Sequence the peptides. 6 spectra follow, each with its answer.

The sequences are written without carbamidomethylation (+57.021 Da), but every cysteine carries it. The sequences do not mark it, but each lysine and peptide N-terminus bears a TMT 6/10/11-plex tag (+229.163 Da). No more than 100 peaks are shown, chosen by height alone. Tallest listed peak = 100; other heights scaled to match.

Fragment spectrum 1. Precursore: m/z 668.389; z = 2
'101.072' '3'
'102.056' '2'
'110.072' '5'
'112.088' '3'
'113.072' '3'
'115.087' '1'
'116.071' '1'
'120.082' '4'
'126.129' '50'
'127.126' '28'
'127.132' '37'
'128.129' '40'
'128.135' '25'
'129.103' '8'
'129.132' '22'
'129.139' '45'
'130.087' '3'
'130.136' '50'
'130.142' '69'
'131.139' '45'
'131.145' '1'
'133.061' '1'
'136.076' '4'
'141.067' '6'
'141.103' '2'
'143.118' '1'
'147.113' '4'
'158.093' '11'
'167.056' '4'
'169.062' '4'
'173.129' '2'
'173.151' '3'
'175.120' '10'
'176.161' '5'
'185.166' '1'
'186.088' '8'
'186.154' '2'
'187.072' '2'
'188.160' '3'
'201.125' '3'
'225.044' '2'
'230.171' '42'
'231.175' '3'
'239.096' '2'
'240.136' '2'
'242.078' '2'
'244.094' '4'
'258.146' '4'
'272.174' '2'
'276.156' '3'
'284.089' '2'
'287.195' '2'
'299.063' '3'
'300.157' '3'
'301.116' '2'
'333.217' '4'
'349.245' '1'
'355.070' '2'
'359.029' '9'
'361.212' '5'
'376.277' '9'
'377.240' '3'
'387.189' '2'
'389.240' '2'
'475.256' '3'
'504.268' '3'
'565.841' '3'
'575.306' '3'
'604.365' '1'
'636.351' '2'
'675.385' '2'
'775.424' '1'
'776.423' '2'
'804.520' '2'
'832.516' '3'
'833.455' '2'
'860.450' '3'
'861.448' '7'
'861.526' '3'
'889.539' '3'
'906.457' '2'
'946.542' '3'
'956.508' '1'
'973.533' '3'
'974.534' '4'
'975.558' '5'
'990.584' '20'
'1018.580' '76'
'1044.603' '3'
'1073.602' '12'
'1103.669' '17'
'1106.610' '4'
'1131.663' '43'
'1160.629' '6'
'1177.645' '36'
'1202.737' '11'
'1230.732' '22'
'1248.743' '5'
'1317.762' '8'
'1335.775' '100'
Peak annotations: y5 = 504.268, y6 +K = 861.526, b1 +M = 361.212, b2 +N = 475.256, b3 +K = 832.516, b4 +G = 889.539, b5 +E = 1018.580, b6 +L = 1131.663, b7 +V = 1230.732, a1 = 333.217, a3 = 804.520, a5 = 990.584, a6 = 1103.669, a7 = 1202.737, p = 1335.775, int GEL = 300.157, immonium E = 102.056, cleaved tag = 230.171, tag reporter = 126.129, tag reporter = 127.126, tag reporter = 127.132, tag reporter = 128.129, tag reporter = 128.135, tag reporter = 129.132, tag reporter = 129.139, tag reporter = 130.136, tag reporter = 130.142, tag reporter = 131.139, tag reporter = 131.145, cleaved tag isotope = 231.175
Proposed peptide: MNKGELVS (secure)

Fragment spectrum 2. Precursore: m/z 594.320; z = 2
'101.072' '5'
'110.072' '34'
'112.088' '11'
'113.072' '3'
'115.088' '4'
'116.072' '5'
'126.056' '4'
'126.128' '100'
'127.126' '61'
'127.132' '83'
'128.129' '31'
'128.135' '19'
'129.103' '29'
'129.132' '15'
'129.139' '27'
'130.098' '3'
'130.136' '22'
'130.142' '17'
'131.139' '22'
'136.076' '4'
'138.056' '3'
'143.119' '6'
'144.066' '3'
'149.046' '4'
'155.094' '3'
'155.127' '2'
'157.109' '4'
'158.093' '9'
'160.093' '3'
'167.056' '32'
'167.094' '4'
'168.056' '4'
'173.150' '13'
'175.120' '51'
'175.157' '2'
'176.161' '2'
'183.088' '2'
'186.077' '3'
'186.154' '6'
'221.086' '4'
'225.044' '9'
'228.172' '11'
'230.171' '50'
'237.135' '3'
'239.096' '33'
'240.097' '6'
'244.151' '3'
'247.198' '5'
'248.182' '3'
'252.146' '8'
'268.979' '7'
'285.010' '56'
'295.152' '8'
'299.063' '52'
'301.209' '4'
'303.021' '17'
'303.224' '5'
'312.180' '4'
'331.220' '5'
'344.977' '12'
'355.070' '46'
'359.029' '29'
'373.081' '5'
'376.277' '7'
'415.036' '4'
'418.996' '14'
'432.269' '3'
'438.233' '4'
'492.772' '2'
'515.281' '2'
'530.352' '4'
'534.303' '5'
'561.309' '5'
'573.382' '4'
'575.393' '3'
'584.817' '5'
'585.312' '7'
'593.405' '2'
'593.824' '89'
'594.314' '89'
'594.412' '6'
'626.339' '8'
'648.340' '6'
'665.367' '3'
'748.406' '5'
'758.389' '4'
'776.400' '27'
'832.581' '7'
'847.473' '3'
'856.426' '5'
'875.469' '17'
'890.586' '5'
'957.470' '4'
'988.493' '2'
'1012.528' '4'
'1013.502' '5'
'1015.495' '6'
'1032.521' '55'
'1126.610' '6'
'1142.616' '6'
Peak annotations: y1 +R = 175.120, y2 +H = 312.180, y5 +SQV = 626.339, y7 +TE = 856.426, b1 +T = 331.220, b2 +T = 432.269, b3 +E = 561.309, b4 +S = 648.340, b5 +Q = 776.400, b6 +V = 875.469, b7 +H = 1012.528, y1-H2O = 157.109, y1-NH3 = 158.093, y2-NH3 = 295.152, b5-H2O = 758.389, a1 = 303.224, a5 = 748.406, a6 = 847.473, p-H2O^2 = 584.817, p-NH3^2 = 585.312, p^2 = 593.824, immonium Q = 101.072, immonium H = 110.072, immonium R-NH3 = 112.088, cleaved tag = 230.171, tag reporter = 126.128, tag reporter = 127.126, tag reporter = 127.132, tag reporter = 128.129, tag reporter = 128.135, tag reporter = 129.132, tag reporter = 129.139, tag reporter = 130.136, tag reporter = 130.142, tag reporter = 131.139
Proposed peptide: TTESQVHR isolated at M+1 (probable)

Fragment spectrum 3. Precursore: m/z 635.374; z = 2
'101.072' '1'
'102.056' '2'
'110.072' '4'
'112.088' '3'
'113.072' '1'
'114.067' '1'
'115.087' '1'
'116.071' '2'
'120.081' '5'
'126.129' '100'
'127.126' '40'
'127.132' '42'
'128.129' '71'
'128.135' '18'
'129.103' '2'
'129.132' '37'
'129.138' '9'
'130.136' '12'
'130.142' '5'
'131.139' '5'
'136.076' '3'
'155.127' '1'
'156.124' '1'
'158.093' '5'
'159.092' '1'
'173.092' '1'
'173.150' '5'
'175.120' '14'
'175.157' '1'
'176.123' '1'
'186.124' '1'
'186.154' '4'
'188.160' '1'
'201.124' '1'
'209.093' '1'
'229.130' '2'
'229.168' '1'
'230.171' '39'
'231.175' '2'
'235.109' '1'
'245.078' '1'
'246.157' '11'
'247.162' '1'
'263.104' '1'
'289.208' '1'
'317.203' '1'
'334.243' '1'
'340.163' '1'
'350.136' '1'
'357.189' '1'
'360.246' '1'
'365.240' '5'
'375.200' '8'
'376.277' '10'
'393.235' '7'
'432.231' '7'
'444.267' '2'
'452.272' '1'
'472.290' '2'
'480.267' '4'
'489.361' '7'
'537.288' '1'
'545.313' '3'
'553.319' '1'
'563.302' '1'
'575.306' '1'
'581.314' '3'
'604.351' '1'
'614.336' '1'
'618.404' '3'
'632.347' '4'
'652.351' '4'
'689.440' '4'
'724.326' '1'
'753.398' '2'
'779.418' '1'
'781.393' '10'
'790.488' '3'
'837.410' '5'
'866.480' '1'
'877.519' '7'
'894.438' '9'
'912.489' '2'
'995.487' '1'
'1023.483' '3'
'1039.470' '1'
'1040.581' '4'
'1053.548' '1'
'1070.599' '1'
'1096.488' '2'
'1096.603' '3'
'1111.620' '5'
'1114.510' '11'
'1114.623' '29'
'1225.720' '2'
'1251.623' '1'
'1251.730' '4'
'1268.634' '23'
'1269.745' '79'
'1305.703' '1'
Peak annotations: y1 +K = 376.277, y2 +L = 489.361, y3 +E = 618.404, y4 +A = 689.440, y5 +T = 790.488, y6 +S = 877.519, b1 +Y = 393.235, b2 +S = 480.267, b3 +T = 581.314, b4 +A = 652.351, b5 +E = 781.393, b3-H2O = 563.302, a1 = 365.240, a2 = 452.272, a3 = 553.319, a5 = 753.398, p = 1269.745, immonium E = 102.056, immonium Y = 136.076, cleaved tag = 230.171, tag reporter = 126.129, tag reporter = 127.126, tag reporter = 127.132, tag reporter = 128.129, tag reporter = 128.135, tag reporter = 129.132, tag reporter = 129.138, tag reporter = 130.136, tag reporter = 130.142, tag reporter = 131.139, cleaved tag isotope = 231.175
Proposed peptide: YSTAELK (secure)

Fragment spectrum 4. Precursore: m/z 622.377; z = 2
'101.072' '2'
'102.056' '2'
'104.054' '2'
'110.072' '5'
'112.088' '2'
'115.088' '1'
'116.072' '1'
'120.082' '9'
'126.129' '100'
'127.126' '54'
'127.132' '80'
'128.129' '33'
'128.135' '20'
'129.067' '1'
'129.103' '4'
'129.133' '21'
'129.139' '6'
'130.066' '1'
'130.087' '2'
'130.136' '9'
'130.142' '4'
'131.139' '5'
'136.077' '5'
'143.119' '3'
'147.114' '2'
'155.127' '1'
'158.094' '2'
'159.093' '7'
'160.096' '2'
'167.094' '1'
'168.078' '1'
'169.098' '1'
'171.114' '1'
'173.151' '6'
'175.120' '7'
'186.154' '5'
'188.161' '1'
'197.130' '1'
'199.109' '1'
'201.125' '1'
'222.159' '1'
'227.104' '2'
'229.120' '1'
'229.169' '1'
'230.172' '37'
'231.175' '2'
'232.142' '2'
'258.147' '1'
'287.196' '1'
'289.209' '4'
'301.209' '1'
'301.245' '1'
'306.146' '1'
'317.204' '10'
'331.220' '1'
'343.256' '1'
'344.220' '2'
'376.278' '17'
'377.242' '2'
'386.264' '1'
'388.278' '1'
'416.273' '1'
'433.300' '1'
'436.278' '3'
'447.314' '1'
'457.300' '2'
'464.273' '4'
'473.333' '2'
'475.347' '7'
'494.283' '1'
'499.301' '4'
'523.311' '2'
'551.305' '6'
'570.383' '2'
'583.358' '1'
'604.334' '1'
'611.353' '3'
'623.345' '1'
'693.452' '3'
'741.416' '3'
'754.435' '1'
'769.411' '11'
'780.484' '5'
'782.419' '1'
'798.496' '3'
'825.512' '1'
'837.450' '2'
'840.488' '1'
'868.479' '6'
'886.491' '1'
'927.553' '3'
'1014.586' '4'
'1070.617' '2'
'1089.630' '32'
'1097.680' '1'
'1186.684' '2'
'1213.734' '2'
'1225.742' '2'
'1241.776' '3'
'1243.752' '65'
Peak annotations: y1 +K = 376.278, y2 +V = 475.347, y4 +AF = 693.452, y5 +S = 780.484, y6 +F = 927.553, b1 +S = 317.204, b2 +F = 464.273, b3 +S = 551.305, b5 +AF = 769.411, b6 +V = 868.479, b4-H2O = 604.334, a1 = 289.209, a2 = 436.278, a3 = 523.311, a5 = 741.416, a6 = 840.488, p = 1243.752, int FSA = 306.146, immonium F = 120.082, cleaved tag = 230.172, tag reporter = 126.129, tag reporter = 127.126, tag reporter = 127.132, tag reporter = 128.129, tag reporter = 128.135, tag reporter = 129.133, tag reporter = 129.139, tag reporter = 130.136, tag reporter = 130.142, tag reporter = 131.139, cleaved tag isotope = 231.175
Proposed peptide: SFSAFVK (probable)

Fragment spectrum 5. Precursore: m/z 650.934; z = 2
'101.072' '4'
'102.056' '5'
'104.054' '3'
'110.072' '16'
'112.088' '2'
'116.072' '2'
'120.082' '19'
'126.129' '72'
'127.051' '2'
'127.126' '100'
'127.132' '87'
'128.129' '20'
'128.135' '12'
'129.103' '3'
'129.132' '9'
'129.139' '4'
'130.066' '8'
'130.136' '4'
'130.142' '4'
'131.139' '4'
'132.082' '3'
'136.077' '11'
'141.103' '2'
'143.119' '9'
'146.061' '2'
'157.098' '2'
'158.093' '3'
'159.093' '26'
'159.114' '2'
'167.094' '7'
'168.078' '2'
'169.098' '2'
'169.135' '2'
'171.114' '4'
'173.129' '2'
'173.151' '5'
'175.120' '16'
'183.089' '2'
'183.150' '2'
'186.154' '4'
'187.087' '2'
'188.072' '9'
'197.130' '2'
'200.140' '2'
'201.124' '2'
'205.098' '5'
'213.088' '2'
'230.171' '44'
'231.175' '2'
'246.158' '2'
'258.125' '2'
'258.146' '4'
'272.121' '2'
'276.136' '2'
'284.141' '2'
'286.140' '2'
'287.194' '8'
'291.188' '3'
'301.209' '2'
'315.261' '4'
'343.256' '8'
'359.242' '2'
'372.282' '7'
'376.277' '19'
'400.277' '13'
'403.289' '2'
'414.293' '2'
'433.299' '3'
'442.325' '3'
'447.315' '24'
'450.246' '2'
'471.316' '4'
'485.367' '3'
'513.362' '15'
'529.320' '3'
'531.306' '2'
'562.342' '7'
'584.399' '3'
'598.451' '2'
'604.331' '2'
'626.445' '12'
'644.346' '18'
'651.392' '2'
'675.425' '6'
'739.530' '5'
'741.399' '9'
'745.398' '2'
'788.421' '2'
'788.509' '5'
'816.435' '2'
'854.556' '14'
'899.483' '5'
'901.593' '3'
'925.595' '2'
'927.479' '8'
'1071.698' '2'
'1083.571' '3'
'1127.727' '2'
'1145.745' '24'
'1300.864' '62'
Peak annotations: y1 +K = 376.277, y2 +A = 447.315, y3 +D = 562.342, y4 +L = 675.425, y5 +L = 788.509, y6 +L = 901.593, b1 +G = 287.194, b2 +L = 400.277, b3 +L = 513.362, b4 +L = 626.445, b5 +L = 739.530, b6 +D = 854.556, b7 +A = 925.595, a2 = 372.282, a3 = 485.367, a4 = 598.451, p = 1300.864, cleaved tag = 230.171, tag reporter = 126.129, tag reporter = 127.126, tag reporter = 127.132, tag reporter = 128.129, tag reporter = 128.135, tag reporter = 129.132, tag reporter = 129.139, tag reporter = 130.136, tag reporter = 130.142, tag reporter = 131.139, cleaved tag isotope = 231.175
Proposed peptide: GLLLLDAK (secure)

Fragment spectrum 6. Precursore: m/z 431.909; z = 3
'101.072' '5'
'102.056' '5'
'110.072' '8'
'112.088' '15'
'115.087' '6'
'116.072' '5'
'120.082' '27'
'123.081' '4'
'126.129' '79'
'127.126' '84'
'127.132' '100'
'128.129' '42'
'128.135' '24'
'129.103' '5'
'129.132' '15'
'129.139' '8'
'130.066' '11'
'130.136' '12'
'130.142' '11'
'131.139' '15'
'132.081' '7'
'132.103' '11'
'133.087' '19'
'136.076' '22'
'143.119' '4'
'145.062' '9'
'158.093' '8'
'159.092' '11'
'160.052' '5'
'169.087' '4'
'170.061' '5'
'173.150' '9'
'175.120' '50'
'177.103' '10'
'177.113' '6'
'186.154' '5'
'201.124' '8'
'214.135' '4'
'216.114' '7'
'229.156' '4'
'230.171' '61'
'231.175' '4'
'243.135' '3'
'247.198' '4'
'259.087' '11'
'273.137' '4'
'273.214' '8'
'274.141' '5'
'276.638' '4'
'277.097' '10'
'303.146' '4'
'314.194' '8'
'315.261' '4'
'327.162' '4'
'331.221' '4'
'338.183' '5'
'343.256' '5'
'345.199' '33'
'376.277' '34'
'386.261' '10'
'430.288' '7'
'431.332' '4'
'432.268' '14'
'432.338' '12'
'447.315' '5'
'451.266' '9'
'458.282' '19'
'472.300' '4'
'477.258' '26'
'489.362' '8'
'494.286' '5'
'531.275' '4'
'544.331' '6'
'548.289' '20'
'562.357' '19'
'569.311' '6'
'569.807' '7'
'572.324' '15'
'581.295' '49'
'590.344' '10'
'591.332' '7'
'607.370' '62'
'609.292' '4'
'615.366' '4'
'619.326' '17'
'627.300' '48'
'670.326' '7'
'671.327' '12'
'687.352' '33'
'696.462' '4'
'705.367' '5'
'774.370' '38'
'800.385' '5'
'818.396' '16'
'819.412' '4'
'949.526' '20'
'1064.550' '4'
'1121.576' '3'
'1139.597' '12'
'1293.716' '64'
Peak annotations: y1 +R = 175.120, y2 +R = 331.221, y3 +Y = 494.286, y4 +L = 607.370, y7 +LND = 949.526, b1 +D = 345.199, b2 +L = 458.282, b3 +N = 572.324, b4 +D = 687.352, y1-NH3 = 158.093, y2-NH3 = 314.194, y3-NH3 = 477.258, y4-NH3 = 590.344, y5-NH3 = 705.367, y6-NH3 = 819.412, b4-NH3 = 670.326, a2 = 430.288, a3 = 544.331, p = 1293.716, immonium R-NH3 = 112.088, immonium Y = 136.076, cleaved tag = 230.171, tag reporter = 126.129, tag reporter = 127.126, tag reporter = 127.132, tag reporter = 128.129, tag reporter = 128.135, tag reporter = 129.132, tag reporter = 129.139, tag reporter = 130.136, tag reporter = 130.142, tag reporter = 131.139, cleaved tag isotope = 231.175
Proposed peptide: DLNDLYRR (secure)

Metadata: Material from Cupriavidus necator H16 was analysed. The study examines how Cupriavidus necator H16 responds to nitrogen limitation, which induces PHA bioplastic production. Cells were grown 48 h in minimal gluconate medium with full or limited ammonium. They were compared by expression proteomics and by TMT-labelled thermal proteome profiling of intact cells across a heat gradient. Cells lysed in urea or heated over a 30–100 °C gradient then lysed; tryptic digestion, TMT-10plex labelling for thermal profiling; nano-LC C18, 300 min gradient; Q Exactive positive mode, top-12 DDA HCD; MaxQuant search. The protease here was trypsin. Run on Q Exactive. Charge deconvolution was applied to those fragments whose charge was readable.